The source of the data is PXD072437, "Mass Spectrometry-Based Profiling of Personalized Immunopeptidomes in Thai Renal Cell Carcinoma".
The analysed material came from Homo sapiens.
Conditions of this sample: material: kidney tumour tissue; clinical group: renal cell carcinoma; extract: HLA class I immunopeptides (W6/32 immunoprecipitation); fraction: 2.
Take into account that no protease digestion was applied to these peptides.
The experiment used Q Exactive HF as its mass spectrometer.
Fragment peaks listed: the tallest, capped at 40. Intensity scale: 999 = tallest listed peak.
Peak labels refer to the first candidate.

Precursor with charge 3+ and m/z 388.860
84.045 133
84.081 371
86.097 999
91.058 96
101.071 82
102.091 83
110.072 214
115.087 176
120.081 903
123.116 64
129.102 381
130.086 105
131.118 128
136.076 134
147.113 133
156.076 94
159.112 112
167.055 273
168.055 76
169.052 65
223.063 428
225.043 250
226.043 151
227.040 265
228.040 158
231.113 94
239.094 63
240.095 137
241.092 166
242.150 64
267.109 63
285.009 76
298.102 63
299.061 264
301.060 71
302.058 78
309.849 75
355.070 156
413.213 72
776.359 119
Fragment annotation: y1 = 147.113 | y3 = 413.213 | y6 = 776.359 | b2 = 242.150 | y1-H2O = 129.102 | y1-NH3 = 130.086 | imm(E-H2O) = 84.045 | imm(K-NH3) = 84.081 | imm(L/I) = 86.097 | imm(Q) = 101.071 | imm(H) = 110.072 | imm(F) = 120.081
Likeliest peptide: LQFSEFHEK - strong, 90%
Chemical formula: C54H77N13O16
Theoretical neutral mass: 1163.5611 Da
Share of listed intensity explained: 48%
Cleavages seen: 4 of 8
Protein match: Dual E2 ubiquitin-conjugating enzyme/E3 ubiquitin-protein ligase BIRC6 (BIRC6, Q9NR09)
Protein's organism: Homo sapiens
Residues whose order the peaks leave open: L1-Q2, S4-F6, H7-E8